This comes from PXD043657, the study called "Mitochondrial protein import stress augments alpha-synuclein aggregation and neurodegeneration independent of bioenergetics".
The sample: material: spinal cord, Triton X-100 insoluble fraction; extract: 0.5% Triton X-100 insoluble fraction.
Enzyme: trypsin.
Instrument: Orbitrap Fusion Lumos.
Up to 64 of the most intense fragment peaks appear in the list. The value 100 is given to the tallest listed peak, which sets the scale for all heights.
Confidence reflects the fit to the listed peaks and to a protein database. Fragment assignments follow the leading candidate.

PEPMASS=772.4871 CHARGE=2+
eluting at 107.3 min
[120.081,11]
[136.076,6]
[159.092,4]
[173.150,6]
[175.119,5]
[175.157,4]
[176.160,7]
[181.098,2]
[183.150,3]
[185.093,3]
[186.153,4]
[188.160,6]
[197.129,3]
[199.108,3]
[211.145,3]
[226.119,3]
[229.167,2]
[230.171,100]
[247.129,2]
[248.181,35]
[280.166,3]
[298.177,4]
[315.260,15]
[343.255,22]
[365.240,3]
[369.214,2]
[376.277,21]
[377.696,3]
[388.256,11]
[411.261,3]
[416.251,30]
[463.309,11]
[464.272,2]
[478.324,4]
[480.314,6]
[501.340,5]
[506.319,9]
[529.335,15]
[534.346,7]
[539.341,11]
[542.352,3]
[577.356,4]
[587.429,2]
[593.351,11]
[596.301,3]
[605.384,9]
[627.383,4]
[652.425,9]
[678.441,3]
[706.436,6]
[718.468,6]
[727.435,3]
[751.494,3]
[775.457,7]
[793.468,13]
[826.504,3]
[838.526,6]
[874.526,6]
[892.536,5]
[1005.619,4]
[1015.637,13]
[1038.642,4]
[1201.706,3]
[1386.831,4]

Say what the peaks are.
y(1) +K[TMT6plex] = 376.277 | y(2) +S = 463.309 | y(3) +A = 534.346 | y(4) +A = 605.384 | y(5) +I = 718.468 | y(8) +PTV = 1015.637 | b(1) +[TMT6plex]-W = 416.251 | b(2) +L = 529.335 | b(4) +PT = 727.435 | b(5) +V = 826.504 | a(1) = 388.256 | a(2) = 501.340 | int. PTV-H2O = 280.166 | int. PTV = 298.177 | int. LPTV = 411.261 | imm. W = 159.092 | intact tag = 230.171

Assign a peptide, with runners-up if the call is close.
[TMT6plex]-WLPTVIAASK[TMT6plex] 0.99
Likely co-fragmented peptide: [TMT6plex]-LYSLSVLYK[TMT6plex], 2+, precursor 772.48. Ions: b(2) = 506.319 | y(2) = 539.341 | b(3) = 593.351 | y(3) = 652.425 | b(4) = 706.436 | y(4) = 751.494 | b(5) = 793.468 | y(5) = 838.526 | b(6) = 892.536 | b(7) = 1005.619 | y(7) = 1038.642 | y(8) = 1201.706